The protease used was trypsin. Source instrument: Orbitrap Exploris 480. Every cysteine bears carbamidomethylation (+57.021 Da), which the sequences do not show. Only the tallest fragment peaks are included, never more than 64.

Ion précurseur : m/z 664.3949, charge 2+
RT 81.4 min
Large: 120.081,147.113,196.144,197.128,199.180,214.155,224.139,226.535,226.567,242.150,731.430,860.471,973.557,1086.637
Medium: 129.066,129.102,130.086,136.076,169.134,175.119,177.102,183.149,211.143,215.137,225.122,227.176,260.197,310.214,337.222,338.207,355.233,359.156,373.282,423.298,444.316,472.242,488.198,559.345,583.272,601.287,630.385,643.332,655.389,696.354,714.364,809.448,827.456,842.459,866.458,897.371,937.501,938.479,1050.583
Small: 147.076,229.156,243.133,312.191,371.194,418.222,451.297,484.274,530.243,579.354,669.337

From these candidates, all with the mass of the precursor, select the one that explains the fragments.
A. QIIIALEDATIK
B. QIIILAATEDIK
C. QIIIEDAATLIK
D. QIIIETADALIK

The answer is D, QIIIETADALIK. Matched b and y ions: 7 for A, 7 for B, 9 for C and 12 for D.

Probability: 0.99
Peak annotations: y1+ 147.113; y2+ 260.197; y3+ 373.282; y4+ 444.316; y5+ 559.345; y6+ 630.385; y7+ 731.430; y8+ 860.471; y9+ 973.557; y10+ 1086.637; b2+ 242.150; b3+ 355.233; y1-H2O+ 129.102; y1-NH3+ 130.086; y8-H2O+ 842.459; b2-H2O+ 224.139; b2-NH3+ 225.122; b3-H2O+ 337.222; b3-NH3+ 338.207; b5-H2O+ 579.354; b8-H2O+ 866.458; b9-H2O+ 937.501; b9-NH3+ 938.479; b10-H2O+ 1050.583; a2+ 214.155; precursor-H2O++ 655.389; internal-II-CO 199.180; internal-IE-CO 215.137; internal-II 227.176; internal-IE 243.133; internal-TADA 359.156; internal-ADAL 371.194